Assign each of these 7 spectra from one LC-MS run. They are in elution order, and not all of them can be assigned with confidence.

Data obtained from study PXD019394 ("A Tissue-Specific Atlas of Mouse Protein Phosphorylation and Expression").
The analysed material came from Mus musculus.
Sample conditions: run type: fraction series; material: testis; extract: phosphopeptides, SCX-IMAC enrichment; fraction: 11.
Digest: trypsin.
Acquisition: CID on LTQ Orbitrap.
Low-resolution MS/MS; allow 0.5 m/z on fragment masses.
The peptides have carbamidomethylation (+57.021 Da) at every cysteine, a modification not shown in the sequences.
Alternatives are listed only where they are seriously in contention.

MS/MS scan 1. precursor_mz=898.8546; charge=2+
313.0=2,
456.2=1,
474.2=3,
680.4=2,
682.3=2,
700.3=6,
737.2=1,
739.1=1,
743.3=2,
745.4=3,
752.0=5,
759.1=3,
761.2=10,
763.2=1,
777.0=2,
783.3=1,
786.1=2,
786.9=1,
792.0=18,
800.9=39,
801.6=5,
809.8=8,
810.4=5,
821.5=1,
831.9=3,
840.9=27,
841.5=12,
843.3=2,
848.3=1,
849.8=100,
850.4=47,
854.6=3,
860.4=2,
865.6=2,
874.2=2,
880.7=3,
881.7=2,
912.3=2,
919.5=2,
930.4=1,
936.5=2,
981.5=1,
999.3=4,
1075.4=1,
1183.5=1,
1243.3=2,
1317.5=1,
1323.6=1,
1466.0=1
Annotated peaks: 474.2 -> y4, 700.3 -> y6 +PE, 843.3 -> b6, 761.2 -> b12^2, 936.5 -> y8-18, 745.4 -> b6-98, 999.3 -> b8-98, 777.0 -> b13-98^2, 849.8 -> prec-98^2
Candidates:
1) RRS[Phospho]PS[Phospho]VSS[Phospho]PEPTEK	low, 60%
2) RRS[Phospho]PSVS[Phospho]S[Phospho]PEPTEK	very low, 30%
Protein match: Serine/arginine repetitive matrix protein 2 (Srrm2, Q8BTI8)
Species: Mus musculus
Precursor neutral mass: 1795.695 Da

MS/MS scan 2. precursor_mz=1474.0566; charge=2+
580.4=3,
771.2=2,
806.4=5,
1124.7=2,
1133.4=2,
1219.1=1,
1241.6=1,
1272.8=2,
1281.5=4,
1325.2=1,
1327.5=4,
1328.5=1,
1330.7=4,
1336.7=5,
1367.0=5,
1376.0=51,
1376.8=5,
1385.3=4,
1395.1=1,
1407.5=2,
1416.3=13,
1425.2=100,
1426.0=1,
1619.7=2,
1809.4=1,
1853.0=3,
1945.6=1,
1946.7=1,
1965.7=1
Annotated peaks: 580.4 -> y6, 806.4 -> y8 +PE, 1330.7 -> y24^2, 1133.4 -> y11-98, 1281.5 -> y24-98^2, 1425.2 -> prec-98^2
Candidates:
1) SAEPTREPGAEAES[Phospho]GS[Phospho]ES[Phospho]EPEPGPGPR	medium, 65%
2) something else	very low, 35%
Precursor neutral mass: 2946.099 Da

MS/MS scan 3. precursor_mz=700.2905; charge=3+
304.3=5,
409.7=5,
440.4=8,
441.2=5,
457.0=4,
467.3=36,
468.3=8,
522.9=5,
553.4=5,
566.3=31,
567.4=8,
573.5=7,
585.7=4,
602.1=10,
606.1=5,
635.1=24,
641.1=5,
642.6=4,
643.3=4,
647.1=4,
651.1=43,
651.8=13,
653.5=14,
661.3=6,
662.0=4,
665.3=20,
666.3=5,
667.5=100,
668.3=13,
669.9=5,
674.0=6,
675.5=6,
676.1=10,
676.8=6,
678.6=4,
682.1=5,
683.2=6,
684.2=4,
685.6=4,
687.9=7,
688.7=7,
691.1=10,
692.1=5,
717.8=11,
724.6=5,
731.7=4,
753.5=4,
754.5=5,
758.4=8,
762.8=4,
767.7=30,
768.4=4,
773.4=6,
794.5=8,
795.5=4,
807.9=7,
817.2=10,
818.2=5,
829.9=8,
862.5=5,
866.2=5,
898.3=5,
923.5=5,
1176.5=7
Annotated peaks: 467.3 -> y3 +YER, 566.3 -> y4 +V, 665.3 -> y5 +V, 794.5 -> y6 +E, 923.5 -> y7 +E, 817.2 -> b7, 1176.5 -> b10 +DDE, 653.5 -> b11^2 +E, 717.8 -> b12^2 +E, 767.7 -> b13^2 +V, 898.3 -> b15^2 +VY, 468.3 -> y3 M+1, 567.4 -> y4 M+1, 666.3 -> y5 M+1, 795.5 -> y6 M+1, 818.2 -> b7 M+1
Candidates:
1) EKEEEGDDDEEEVVYER	fairly high, 90%
Protein match: 17S U2 SnRNP complex component HTATSF1 (Htatsf1, Q8BGC0)
Species: Mus musculus
Precursor neutral mass: 2097.850 Da

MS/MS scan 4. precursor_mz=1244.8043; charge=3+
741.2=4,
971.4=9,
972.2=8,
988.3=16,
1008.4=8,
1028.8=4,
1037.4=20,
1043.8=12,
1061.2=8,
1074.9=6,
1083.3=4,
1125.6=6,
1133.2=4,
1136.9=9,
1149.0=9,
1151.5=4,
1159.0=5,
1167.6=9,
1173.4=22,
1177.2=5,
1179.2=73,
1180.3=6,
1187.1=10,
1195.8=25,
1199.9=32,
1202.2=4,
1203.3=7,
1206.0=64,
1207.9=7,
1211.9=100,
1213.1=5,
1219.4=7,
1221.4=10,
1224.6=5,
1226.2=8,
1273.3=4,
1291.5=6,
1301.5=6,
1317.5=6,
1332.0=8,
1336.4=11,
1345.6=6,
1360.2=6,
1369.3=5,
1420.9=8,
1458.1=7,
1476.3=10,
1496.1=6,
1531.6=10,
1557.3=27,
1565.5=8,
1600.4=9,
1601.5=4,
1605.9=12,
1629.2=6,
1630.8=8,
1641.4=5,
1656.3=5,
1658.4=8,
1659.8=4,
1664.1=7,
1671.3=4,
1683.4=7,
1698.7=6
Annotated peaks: 1317.5 -> y11, 1698.7 -> y14 +DS[Phospho]V, 1037.4 -> y17^2 +PDY, 1496.1 -> y25^2, 1149.0 -> y29^3, 741.2 -> b7, 971.4 -> b9 +TE, 1301.5 -> b12 +SQD, 1074.9 -> b19^2, 1557.3 -> b27^2, 1219.4 -> y11-98, 1600.4 -> y14-98, 1224.6 -> y21-98^2, 1332.0 -> y23-98^2, 1008.4 -> b18-18^2, 1211.9 -> prec-98^3, 1601.5 -> y14-98 M+1
Candidates:
1) TVSTQHSTESQDNDQPDYDS[Phospho]VAS[Phospho]DEDTDVETR with an M+1 precursor	very low, 35%
2) TVSTQHSTESQDNDQPDYDS[Phospho]VASDEDT[Phospho]DVETR with an M+1 precursor	very low, 25%
3) TVSTQHSTESQDNDQPDYDS[Phospho]VASDEDTDVET[Phospho]R with an M+1 precursor	very low, 10%
4) TVSTQHSTESQDNDQPDY[Phospho]DSVAS[Phospho]DEDTDVETR with an M+1 precursor	very low, 5%
5) something else	very low, 25%
Precursor neutral mass: 3731.391 Da (M+1 peak)

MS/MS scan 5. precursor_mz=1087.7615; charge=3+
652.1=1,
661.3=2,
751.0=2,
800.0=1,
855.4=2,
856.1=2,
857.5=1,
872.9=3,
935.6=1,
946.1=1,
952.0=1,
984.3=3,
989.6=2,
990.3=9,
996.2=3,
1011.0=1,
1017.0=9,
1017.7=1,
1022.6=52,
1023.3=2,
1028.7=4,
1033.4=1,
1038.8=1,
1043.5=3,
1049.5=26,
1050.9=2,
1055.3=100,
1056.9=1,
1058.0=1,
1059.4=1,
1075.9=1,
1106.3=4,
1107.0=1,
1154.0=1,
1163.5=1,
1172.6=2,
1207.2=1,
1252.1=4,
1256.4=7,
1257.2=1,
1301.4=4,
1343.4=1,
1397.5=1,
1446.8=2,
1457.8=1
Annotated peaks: 1050.9 -> y17^2, 1446.8 -> y23^2, 1017.0 -> y24^3 +R, 1301.4 -> b20^2, 855.4 -> y14-18^2, 872.9 -> y15-98^2, 984.3 -> y24-98^3, 996.2 -> b16-98^2, 1252.1 -> b20-98^2, 1055.3 -> prec-98^3
Candidates:
1) NVRS[Phospho]DVS[Phospho]DQEEDEES[Phospho]ERCPVSINLSK	fairly high, 90%
Protein match: Pericentriolar material 1 protein (Pcm1, Q9R0L6)
Species: Mus musculus
Precursor neutral mass: 3260.263 Da

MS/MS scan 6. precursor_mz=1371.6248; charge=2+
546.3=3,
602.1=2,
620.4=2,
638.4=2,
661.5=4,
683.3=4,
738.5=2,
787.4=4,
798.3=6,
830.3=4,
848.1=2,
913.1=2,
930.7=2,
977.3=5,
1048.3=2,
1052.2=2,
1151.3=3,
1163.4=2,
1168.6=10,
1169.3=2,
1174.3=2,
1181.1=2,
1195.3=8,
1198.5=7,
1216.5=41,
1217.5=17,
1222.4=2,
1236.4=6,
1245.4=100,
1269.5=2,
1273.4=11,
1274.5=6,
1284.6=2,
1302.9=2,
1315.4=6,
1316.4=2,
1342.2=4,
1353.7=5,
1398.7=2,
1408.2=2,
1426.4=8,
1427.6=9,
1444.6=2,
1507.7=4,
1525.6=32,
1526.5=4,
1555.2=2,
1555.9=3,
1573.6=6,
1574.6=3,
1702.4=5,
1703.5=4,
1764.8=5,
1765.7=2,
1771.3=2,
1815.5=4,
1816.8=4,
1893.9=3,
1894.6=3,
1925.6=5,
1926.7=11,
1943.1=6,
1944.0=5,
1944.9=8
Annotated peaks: 620.4 -> y5, 977.3 -> y8 +EEV, 1048.3 -> y9 +A, 1216.5 -> y11 +PA, 1573.6 -> y14 +EEV, 787.4 -> y14^2, 1245.4 -> y22^2, 683.3 -> b6, 798.3 -> b7 +D, 1168.6 -> b10 +QLE, 1426.4 -> b12 +EE, 1525.6 -> b13 +V, 1764.8 -> b16 +PAA, 1893.9 -> b17 +E, 830.3 -> y7-18, 1198.5 -> y11-18, 1427.6 -> y13-17, 1926.7 -> y17-17, 1151.3 -> b10-17, 1507.7 -> b13-18, 1269.5 -> a11, 1217.5 -> y11 M+1, 1526.5 -> b13 M+1, 1574.6 -> y14 M+1, 1765.7 -> b16 M+1
Candidates:
1) HDPGFEDQLEEEVPAAEEVGTWEK with an M+1 precursor	fairly high, 90%
Protein match: MAGE family member A13 (Magea13, Q99PA7)
Species: Mus musculus
Precursor neutral mass: 2741.235 Da (M+1 peak)

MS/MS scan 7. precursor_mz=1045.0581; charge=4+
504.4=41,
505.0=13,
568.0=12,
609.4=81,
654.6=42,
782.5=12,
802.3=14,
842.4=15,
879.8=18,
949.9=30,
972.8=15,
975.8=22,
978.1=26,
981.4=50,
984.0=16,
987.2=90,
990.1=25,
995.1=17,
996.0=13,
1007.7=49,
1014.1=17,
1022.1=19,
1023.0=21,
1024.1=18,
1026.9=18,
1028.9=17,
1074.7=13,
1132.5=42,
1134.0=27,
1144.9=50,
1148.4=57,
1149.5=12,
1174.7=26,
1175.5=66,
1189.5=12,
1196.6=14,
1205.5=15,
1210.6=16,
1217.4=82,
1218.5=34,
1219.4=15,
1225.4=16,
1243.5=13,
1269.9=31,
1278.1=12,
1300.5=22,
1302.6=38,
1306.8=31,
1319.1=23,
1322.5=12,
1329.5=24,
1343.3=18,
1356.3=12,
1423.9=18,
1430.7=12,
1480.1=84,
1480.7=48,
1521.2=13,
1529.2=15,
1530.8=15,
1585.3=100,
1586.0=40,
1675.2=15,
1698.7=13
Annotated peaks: 654.6 -> y6, 782.5 -> y7 +Q, 1007.7 -> y10 +PGA, 504.4 -> y10^2, 609.4 -> y12^2 +PL, 1210.6 -> y23^2, 1430.7 -> y27^2, 1134.0 -> y32^3, 1205.5 -> b11, 1530.8 -> b14 +LPD, 984.0 -> b18^2, 1189.5 -> b22^2, 1302.6 -> b24^2 +LI, 1480.7 -> b27^2 +QDI, 1529.2 -> b28^2 +P, 1586.0 -> b29^2 +L, 1698.7 -> b32^2 +PGA, 1175.5 -> b33^3 +Q, 1306.8 -> b37^3, 1014.1 -> y19^2 or b28-18^3
Candidates:
1) NAQ[Deamidated]HVEVESIPLPDMPHAPSNILIQDIPLPGAQPPSILK	very low, 35%
2) N[Deamidated]AQHVEVESIPLPDMPHAPSNILIQDIPLPGAQPPSILK	very low, 30%
3) NAQHVEVESIPLPDMPHAPSN[Deamidated]ILIQDIPLPGAQPPSILK	very low, 5%
4) something else	very low, 30%
Precursor neutral mass: 4176.203 Da